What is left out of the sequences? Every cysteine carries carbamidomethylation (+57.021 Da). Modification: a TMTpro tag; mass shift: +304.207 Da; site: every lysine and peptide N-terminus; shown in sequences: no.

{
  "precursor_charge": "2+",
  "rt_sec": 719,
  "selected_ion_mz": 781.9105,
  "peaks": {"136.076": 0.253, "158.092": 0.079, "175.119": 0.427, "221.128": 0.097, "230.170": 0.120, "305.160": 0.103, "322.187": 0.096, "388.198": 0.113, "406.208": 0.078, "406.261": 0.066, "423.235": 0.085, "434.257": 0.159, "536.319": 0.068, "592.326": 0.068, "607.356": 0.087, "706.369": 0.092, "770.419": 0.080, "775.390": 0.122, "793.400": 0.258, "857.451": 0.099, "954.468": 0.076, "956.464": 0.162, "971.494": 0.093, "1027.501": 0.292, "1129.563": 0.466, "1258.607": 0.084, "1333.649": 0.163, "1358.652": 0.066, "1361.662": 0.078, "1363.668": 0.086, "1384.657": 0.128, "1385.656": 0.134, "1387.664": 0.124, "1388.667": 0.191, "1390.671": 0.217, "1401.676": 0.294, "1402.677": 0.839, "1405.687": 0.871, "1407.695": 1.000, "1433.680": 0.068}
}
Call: EGTNSYAITFR (near certain, 99%)
Monoisotopic mass: 1561.8061 Da
Precursor mass error: +0.2 ppm
Intensity explained: 41%
Bonds covered: 9 of 10
Neutral mass: 1561.806 Da
Fragment matches: 136.08 immonium Y | 158.09 y1-NH3 | 175.12 y1 | 305.16 y2-NH3 | 322.19 y2 | 406.21 y3-NH3 | 406.26 a1 | 423.24 y3 | 434.26 b1 | 536.32 y4 | 592.33 b3 | 607.36 y5 | 706.37 b4 | 770.42 y6 | 775.39 b5-H2O | 793.40 b5 | 857.45 y7 | 954.47 y8-NH3 | 956.46 b6 | 971.49 y8 | 1027.50 b7 | 1129.56 y10

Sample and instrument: Derived from Mus musculus. Sample conditions: material: hematopoietic progenitor cells; extract: total proteome; mixed genotypes: Csnk1a1 wild type, heterozygous floxed, haploinsufficient, E98V mutant; fraction: 28. Proteins were proteolysed with trypsin. How were the spectra acquired? On Orbitrap Exploris 480, using HCD.